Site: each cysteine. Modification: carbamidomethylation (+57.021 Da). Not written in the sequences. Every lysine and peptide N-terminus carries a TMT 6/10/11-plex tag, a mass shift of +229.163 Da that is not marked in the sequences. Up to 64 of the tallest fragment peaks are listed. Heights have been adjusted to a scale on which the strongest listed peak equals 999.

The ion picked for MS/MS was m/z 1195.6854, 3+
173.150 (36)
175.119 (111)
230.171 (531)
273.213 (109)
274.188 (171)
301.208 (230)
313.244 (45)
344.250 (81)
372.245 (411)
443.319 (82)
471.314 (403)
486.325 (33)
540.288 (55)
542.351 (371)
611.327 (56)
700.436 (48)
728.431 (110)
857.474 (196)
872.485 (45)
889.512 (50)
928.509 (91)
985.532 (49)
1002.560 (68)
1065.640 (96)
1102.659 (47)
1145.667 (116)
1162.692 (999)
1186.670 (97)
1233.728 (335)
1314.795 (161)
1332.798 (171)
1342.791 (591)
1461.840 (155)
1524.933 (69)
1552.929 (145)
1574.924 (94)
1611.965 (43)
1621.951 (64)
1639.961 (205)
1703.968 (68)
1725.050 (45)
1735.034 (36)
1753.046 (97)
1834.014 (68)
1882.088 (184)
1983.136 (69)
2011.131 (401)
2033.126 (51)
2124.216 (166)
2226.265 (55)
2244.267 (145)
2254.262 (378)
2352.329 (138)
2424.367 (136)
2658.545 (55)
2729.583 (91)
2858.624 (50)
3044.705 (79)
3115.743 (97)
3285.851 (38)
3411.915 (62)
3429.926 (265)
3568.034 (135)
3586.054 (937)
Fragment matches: 175.119 [y1], 274.188 [y2], 540.288 [y4], 611.327 [y5], 1065.640 [y7], 1162.692 [y8], 1233.728 [y9], 1332.798 [y10], 1461.840 [y11], 1574.924 [y12], 1703.968 [y13], 2033.126 [y16], 301.208 [b1], 372.245 [b2], 471.314 [b3], 542.351 [b4], 728.431 [b5], 857.474 [b6], 928.509 [b7], 985.532 [b8], 1342.791 [b9], 1552.929 [b11], 1639.961 [b12], 1753.046 [b13], 1882.088 [b14], 2011.131 [b15], 2124.216 [b16], 2352.329 [b18], 1145.667 [y8-NH3], 1314.795 [y10-H2O], 1621.951 [b12-H2O], 1735.034 [b13-H2O], 273.213 [a1], 344.250 [a2], 443.319 [a3], 700.436 [a5], 1524.933 [a11], 1611.965 [a12], 1725.050 [a13], 1983.136 [a15], 486.325 [internal-AGK], 889.512 [internal-PPKAHE], 230.171 [tag ion]
Proposed peptide: AAVAWEAGKPLSIEEIEVAPPKAHEVR
Estimated probability: 99%
Modifications: only the fixed ones
Molecular formula: C155[13C]12H269N38[15N]3O45
Monoisotopic mass: 3584.0335 Da
Mass error: +0.2 ppm
Matched intensity: 72%
Cleavages seen: 23 of 26
Source protein: Alcohol dehydrogenase class-3 (ADH5, P11766)
Protein's organism: Homo sapiens
Order taken from the database: P10-L11, P21-K22, H24-E25

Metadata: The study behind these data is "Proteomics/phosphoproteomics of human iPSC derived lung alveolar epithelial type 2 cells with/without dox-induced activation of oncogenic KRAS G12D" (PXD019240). Sampled organism(s): Homo sapiens. Sample conditions: strain: iPSC line with NKX2-1 GFP and SFTPC tdTomato reporters; material: iPSC-derived alveolar epithelial type 2 cells; genotype: doxycycline-inducible KRAS G12D in AAVS1; extract: whole proteome; tmt mix: doxycycline vs vehicle. Digested with trypsin. Recorded on Q Exactive HF-X. The peak lists were processed by MaxQuant, which moves fragments of known charge to their 1+ m/z.